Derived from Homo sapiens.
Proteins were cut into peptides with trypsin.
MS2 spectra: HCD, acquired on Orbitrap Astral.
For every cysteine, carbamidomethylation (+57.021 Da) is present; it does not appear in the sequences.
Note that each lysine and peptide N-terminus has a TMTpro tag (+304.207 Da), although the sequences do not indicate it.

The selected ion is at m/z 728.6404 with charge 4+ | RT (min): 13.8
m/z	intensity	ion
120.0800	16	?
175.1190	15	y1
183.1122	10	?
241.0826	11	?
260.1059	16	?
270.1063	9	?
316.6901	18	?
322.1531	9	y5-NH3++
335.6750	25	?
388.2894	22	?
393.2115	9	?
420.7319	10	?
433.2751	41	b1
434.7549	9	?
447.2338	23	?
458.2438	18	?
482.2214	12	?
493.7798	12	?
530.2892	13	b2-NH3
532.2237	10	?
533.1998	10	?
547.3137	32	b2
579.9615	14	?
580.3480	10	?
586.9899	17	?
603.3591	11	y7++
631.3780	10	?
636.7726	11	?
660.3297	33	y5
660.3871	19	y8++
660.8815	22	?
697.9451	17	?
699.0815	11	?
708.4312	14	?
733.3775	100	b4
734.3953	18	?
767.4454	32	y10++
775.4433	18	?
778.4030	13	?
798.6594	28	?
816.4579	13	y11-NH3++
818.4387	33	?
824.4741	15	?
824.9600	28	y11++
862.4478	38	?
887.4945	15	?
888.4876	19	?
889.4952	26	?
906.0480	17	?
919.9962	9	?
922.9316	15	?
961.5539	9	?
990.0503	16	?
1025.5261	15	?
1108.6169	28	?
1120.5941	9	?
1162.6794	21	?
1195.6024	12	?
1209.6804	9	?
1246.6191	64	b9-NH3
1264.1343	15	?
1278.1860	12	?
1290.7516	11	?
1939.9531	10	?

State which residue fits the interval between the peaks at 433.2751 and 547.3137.
Gap: 114.0386 | Match: asparagine (N) | Residue mass: 114.0429

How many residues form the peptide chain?
20 residues in total.

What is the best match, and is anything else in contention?
#1 QNADISAMQDTINKLENELR	almost certain

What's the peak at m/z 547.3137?
What appears at m/z 547.3137 is b2, namely the first 2 residues (QN), charge 1+.